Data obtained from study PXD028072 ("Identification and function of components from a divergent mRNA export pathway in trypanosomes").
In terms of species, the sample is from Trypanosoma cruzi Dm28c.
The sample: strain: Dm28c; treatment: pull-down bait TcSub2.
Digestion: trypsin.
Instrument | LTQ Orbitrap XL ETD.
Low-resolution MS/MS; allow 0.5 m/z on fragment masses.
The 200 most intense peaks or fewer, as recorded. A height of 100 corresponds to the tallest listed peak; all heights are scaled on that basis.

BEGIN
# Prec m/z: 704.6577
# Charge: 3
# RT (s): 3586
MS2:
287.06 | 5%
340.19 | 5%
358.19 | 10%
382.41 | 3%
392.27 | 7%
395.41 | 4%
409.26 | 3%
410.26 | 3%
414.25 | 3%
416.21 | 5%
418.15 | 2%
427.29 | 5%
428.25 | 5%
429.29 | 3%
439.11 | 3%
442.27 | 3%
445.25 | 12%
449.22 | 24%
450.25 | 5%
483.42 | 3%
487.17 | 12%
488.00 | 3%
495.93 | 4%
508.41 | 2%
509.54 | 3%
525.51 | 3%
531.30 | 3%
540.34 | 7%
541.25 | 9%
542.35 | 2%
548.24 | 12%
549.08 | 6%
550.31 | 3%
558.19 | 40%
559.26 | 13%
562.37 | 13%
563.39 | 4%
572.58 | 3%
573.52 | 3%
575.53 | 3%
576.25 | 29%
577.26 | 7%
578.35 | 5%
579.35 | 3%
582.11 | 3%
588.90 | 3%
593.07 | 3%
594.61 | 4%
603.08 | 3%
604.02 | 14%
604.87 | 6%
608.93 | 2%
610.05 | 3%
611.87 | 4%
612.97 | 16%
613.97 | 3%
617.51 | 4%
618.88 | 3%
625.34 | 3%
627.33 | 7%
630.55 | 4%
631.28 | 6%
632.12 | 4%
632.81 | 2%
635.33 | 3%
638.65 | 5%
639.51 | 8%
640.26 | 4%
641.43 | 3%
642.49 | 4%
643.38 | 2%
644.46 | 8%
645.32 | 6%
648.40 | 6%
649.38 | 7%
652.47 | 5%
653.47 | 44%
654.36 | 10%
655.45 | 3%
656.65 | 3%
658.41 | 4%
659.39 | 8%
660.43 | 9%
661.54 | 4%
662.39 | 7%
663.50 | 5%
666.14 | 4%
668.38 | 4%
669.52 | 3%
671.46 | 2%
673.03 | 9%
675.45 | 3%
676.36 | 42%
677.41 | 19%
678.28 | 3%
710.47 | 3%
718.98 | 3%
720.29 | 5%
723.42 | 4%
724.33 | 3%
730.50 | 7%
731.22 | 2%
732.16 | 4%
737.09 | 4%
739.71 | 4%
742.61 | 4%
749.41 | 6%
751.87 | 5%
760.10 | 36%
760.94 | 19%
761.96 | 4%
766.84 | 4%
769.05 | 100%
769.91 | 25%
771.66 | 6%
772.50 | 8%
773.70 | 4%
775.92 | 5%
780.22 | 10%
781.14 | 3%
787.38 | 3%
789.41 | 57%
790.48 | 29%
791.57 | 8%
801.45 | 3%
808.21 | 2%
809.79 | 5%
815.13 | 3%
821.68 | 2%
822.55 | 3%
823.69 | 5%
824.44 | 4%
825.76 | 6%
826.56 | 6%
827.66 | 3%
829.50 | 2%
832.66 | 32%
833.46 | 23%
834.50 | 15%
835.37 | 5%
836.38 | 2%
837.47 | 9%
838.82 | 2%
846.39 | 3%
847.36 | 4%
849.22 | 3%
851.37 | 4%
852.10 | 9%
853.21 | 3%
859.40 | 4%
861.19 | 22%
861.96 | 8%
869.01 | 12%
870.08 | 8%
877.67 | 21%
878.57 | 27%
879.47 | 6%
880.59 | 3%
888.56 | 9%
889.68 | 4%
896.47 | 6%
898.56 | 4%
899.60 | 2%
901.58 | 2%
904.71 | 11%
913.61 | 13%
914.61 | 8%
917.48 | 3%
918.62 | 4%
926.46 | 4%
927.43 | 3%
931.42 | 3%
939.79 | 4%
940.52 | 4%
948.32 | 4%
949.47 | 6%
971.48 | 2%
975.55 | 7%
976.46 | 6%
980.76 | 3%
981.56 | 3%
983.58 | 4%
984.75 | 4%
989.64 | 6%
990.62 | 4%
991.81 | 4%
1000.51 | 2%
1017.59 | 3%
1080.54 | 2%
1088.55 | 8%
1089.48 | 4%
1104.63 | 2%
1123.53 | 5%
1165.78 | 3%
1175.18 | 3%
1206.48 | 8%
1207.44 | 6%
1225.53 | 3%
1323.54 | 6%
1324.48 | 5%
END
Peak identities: 769.05 y14(2+), 789.41 y7, 653.47 b14-H2O(2+), 676.36 y6, 558.19 b7-H2O, 760.10 y14-H2O(2+), 832.66 b17(2+), 576.25 b7, 790.48 y7 iso1, 449.22 y4, 861.19 b18(2+), 677.41 y6 iso1, 612.97 b13(2+), 562.37 y5 or b12(2+), 559.26 b7-H2O iso1, 913.61 y17(2+), 445.25 b6, 869.01 y16-H2O(2+), 548.24 a7, 358.19 b5, 888.56 y8, 852.10 b18-H2O(2+), 1206.48 b13-H2O, 772.50 y7-NH3, 577.26 b7 iso1, 392.27 y3, 989.64 y9, 1207.44 b13-H2O iso1, 1323.54 b14, 450.25 y4 iso1, 1324.48 b14 iso1, 889.68 y8 iso1, 990.62 y9 iso1, 1104.63 y10
Call: SGAAASMPGMM[Oxidation]DTVLNLGMNK
Assignment confidence: 0.65
Other contenders: SGAAASMPGM[Oxidation]MDTVLNLGMNK (confidence 0.35)
Source protein: pyruvate, phosphate dikinase (TCDM_00696, V5BBD4)
Protein's organism: Trypanosoma cruzi